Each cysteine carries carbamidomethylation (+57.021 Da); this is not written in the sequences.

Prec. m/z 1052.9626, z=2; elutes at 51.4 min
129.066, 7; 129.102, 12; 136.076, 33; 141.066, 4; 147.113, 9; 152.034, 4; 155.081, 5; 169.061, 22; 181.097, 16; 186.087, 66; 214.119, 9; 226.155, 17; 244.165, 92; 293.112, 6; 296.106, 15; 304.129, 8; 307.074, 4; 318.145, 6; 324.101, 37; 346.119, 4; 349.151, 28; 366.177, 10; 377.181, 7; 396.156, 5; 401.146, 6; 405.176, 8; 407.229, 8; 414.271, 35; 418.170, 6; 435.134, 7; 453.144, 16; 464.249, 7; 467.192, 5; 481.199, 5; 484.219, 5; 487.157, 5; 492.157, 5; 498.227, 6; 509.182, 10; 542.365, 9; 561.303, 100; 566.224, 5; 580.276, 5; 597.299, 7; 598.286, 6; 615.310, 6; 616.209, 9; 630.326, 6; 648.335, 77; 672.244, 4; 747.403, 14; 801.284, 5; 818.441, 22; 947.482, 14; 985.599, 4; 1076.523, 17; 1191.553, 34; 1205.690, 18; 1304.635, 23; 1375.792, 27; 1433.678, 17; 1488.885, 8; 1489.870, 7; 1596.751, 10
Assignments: 147.113 [y1], 244.165 [y2], 407.229 [y3], 464.249 [y4], 561.303 [y5], 648.335 [y6], 747.403 [y7], 818.441 [y8], 947.482 [y9], 1076.523 [y10], 1191.553 [y11], 1304.635 [y12], 1433.678 [y13], 1596.751 [y14], 186.087 [b2], 349.151 [b3], 509.182 [b4], 672.244 [b5], 801.284 [b6], 129.102 [y1-H2O], 226.155 [y2-H2O], 630.326 [y6-H2O], 169.061 [b2-NH3], 492.157 [b4-NH3], 155.081 [internal PG], 293.112 [internal YE], 296.106 [internal YC-CO], 318.145 [internal PGY], 324.101 [internal YC], 405.176 [internal SPGY], 435.134 [internal CYE-H2O], 453.144 [internal CYE], 566.224 [internal CYEL], 616.209 [internal YCYE], 136.076 [immonium Y]
Plausible peptides:
1) GQYCYELDEEAVSPGYPK [0.99]
Chemical formula: C93H133N21O33S
Precursor error: +0.5 ppm
Matched intensity: 75%
Cleavages seen: 16 of 17
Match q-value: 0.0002
Neutral mass: 2103.911 Da

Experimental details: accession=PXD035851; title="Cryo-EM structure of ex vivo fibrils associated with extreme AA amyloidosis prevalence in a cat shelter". The sample analysed here came from Felis catus. Kidney amyloid fibrils extracted by collagenase digestion, Tris-EDTA homogenisation and water extraction; urea/DTT solubilised, alkylated, trypsin digested, C18 cleanup; nanoLC C18 70 min gradient, Q Exactive positive mode, top-10 HCD DDA. Experimental condition: strain: domestic short hair; material: kidney; health: AA amyloidosis with renal failure; setting: animal shelter. Proteolysis was carried out with trypsin. Acquired on Q Exactive with HCD.